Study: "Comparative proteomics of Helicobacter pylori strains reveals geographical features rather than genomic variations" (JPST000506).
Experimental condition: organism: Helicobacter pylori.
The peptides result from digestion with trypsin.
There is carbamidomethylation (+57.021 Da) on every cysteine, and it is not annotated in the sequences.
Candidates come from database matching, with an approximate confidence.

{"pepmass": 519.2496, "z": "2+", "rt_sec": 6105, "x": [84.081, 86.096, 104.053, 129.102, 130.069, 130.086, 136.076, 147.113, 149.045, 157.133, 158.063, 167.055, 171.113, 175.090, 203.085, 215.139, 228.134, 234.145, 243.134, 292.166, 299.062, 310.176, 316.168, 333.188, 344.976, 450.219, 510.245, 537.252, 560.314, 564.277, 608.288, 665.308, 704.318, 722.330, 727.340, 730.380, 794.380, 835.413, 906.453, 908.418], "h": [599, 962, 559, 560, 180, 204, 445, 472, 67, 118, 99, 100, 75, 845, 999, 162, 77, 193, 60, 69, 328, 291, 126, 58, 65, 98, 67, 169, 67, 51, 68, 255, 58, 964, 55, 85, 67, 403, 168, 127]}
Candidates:
  MALGGASSESK - 99%
Monoisotopic mass: 1036.4859 Da
Intensity explained: 76%
Bond coverage: 9 of 10
Species: Helicobacter pylori
Neutral mass: 1036.485 Da
Peak identities: [(84.08, "immonium K-NH3"), (86.10, "immonium L/I"), (104.05, "immonium M"), (129.10, "y1-H2O"), (130.09, "y1-NH3"), (147.11, "y1"), (171.11, "int LG"), (175.09, "a2"), (203.09, "b2"), (228.13, "int LGG"), (234.15, "y2"), (316.17, "b3"), (450.22, "y4"), (510.25, "p-H2O²⁺"), (537.25, "y5"), (608.29, "y6"), (665.31, "y7"), (704.32, "y8-H2O"), (722.33, "y8"), (835.41, "y9"), (906.45, "y10")]